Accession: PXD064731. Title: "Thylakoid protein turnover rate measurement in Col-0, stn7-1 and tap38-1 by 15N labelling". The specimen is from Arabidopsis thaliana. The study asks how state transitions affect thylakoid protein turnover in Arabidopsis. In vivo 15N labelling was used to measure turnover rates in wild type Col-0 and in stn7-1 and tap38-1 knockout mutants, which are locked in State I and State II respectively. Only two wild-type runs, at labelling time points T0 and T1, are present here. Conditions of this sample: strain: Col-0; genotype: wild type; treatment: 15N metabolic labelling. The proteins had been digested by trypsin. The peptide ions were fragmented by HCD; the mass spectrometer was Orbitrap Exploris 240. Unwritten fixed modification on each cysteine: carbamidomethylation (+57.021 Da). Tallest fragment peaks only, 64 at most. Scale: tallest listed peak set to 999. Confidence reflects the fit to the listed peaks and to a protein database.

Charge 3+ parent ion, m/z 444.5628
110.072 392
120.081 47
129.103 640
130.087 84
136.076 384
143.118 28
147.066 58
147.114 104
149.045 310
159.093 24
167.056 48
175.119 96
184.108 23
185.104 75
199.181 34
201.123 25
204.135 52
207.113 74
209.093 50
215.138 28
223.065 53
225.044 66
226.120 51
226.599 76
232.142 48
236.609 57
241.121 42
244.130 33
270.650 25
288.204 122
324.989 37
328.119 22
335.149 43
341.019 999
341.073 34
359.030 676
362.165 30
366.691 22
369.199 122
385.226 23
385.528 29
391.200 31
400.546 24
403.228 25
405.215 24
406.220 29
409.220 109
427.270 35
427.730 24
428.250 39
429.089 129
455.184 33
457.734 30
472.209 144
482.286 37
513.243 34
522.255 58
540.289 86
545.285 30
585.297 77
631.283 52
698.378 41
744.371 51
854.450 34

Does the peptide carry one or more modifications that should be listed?
No reportable modification.

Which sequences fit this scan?
DKAYSNIHDLR
Certainty: 98%

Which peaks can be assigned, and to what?
y(1)+ (175.12); y(2)+ (288.20); y(3)+ (403.23); y(4)+ (540.29); y(4)++ (270.65); y(7)+ (854.45); y(7)++ (427.73); y(10)+++ (406.22); b(2)+ (244.13); y(3)-H2O+ (385.23); b(2)-H2O+ (226.12); H immonium (110.07); Y immonium (136.08)